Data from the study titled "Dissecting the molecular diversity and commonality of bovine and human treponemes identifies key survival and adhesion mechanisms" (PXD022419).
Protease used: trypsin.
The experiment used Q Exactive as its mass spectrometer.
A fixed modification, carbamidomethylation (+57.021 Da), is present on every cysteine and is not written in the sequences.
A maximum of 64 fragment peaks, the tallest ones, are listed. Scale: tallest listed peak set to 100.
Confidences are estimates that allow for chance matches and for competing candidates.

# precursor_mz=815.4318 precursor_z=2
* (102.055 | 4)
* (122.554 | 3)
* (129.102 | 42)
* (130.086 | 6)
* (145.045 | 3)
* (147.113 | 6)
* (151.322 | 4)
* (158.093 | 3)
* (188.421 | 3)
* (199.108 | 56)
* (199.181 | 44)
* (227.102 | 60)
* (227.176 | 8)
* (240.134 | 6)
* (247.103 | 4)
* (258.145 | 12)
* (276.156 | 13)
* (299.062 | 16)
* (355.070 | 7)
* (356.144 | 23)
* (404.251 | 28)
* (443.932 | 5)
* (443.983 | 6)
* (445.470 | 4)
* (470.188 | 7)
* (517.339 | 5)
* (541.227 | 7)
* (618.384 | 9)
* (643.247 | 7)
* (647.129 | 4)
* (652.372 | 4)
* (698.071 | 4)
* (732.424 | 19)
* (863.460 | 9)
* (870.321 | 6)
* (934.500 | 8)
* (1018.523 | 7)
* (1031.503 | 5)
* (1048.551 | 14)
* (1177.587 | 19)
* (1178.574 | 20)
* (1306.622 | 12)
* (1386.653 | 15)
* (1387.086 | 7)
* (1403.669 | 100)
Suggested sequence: ILPEENAMNTLKEK
Estimated confidence: 0.99
Other candidates: none
Mods: none | Chemical formula: C70H120N18O24S | Calculated monoisotopic mass: 1628.8444 Da | Precursor error: +2.9 ppm | Share of listed intensity explained: 81% | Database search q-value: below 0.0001 | Observed mass: 1628.849 Da | Order not shown by the fragments: none
Assigned peaks:
102.06  imm(E)
129.10  y1-H2O
130.09  y1-NH3
147.11  y1
199.11  internal PE-CO
199.18  a2
227.10  internal PE
227.18  b2
258.15  y2-H2O
276.16  y2
356.14  internal PEE
404.25  y3
470.19  internal PEEN
517.34  y4
541.23  internal PEENA
618.38  y5
732.42  y6
863.46  y7
934.50  y8
1031.50  y9-NH3
1048.55  y9
1177.59  y10
1306.62  y11
1386.65  y12-NH3
1403.67  y12